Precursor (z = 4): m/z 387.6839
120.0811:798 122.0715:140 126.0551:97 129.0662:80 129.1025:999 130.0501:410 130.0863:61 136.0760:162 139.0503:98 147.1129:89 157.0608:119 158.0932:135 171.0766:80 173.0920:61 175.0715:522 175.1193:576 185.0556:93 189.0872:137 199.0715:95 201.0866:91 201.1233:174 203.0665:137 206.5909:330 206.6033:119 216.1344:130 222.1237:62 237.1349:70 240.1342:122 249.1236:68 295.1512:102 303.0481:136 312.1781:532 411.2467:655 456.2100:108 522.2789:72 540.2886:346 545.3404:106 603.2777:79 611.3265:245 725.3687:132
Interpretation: DSESKEFNAEVHR (0.99)
Formula: C64H98N20O25
Mass error: +3.4 ppm
Backbone bonds with an ion: 7 of 12
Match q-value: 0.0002
Source protein: Large ribosomal subunit protein uL18 (RPL5, P46777)
Protein positions: 184-196
Specificity: one end was not made by the enzyme
Ion assignments:
- 120.0811: imm(F)
- 158.0932: y1-NH3
- 173.0920: internal AE-CO
- 175.0715: a2
- 175.1193: y1
- 185.0556: b2-H2O
- 201.0866: internal AE
- 203.0665: b2
- 216.1344: internal SK
- 237.1349: internal VH
- 295.1512: y2-NH3
- 312.1781: y2
- 411.2467: y3
- 522.2789: y4-H2O
- 540.2886: y4
- 611.3265: y5
- 725.3687: y6

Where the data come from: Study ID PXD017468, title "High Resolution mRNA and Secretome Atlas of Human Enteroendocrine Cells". The specimen is from Homo sapiens. Conditions of this sample: material: organoid conditioned medium; treatment: forskolin; dose: 10 µM; time: 24 h secretion after 5 days differentiation; extract: 10 kDa filtrate, endogenous peptides. The enzyme used for digestion was trypsin. Instrument = Q Exactive HF; fragmentation = HCD.